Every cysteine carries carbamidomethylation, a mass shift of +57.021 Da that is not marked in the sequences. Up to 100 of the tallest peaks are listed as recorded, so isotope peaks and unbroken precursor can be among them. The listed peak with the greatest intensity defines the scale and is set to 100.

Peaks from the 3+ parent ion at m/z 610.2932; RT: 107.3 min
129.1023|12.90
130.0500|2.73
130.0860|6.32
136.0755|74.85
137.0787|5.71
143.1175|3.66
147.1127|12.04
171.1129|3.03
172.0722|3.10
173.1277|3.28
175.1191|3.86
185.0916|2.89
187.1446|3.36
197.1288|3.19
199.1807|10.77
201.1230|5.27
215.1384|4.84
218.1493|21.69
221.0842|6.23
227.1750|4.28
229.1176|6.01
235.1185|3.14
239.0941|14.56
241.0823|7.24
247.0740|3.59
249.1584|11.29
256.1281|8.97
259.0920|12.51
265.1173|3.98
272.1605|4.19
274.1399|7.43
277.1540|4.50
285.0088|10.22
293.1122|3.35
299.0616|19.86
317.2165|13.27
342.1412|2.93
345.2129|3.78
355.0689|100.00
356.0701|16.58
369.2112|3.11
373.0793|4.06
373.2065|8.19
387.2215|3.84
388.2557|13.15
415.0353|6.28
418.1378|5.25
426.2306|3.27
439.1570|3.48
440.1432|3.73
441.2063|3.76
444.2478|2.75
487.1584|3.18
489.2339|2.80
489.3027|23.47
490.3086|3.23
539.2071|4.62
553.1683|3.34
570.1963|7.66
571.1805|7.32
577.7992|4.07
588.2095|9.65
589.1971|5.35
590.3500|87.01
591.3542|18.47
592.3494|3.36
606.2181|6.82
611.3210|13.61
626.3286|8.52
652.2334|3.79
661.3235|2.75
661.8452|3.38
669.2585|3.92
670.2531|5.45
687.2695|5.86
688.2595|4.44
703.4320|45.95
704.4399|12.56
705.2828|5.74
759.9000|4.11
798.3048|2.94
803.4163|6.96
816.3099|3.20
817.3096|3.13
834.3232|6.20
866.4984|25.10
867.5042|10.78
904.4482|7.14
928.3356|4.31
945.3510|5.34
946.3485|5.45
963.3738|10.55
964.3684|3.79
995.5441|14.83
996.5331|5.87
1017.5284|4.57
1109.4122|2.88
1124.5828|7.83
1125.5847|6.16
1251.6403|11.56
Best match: MDNGSTVEEYITTAVAK [99%]
Formula: C77H125N19O30S
Monoisotopic mass: 1827.8560 Da
Share of listed intensity explained: 63%
Bond coverage: 13 of 16
Protein match: Elongation factor Ts (tsf, A0ABM5LWE4)
Location: 115-131
Peak annotations: y1-H2O (129.1023); y1-NH3 (130.0860); Imm-Y (136.0755); Imm-Y M+1 (137.0787); internal AV-CO (143.1175); y1 (147.1127); internal AV (171.1129); internal NG (172.0722); internal IT-CO (187.1446); internal IT-H2O (197.1288); y2-NH3 (201.1230); internal IT (215.1384); y2 (218.1493); internal VE (229.1176); internal EE-H2O (241.0823); b2 (247.0740); internal YI-CO (249.1584); internal TTA-H2O (256.1281); internal EE (259.0920); internal EY-CO (265.1173); internal TAV (272.1605); internal TTA (274.1399); internal YI (277.1540); internal EY (293.1122); y3 (317.2165); internal TTAV (373.2065); internal ITTA (387.2215); y4 (388.2557); b4 (418.1378); b5-H2O (487.1584); y5 (489.3027); y5 M+1 (490.3086); b6-H2O (588.2095); b6-NH3 (589.1971); y6 (590.3500); y6 M+1 (591.3542); b6 (606.2181); b7-H2O (687.2695); b7-NH3 (688.2595); y7 (703.4320); y7 M+1 (704.4399); b7 (705.2828); b8-H2O (816.3099); b8-H2O M+1 (817.3096); b8 (834.3232); y8 (866.4984); y8 M+1 (867.5042); b9-H2O (945.3510); b9-NH3 (946.3485); b9 (963.3738); y9 (995.5441); b10-NH3 (1109.4122); y10 (1124.5828); y10 M+1 (1125.5847)

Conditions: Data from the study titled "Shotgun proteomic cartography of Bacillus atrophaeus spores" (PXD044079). Species of origin: Bacillus atrophaeus ATCC 9372. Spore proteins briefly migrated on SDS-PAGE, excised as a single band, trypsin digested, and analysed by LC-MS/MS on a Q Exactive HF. Recorded for this sample: strain: ATCC 9372; material: spores; extract: SDS-PAGE single band, trypsin digest. The digesting enzyme was trypsin. Instrument | Q Exactive HF.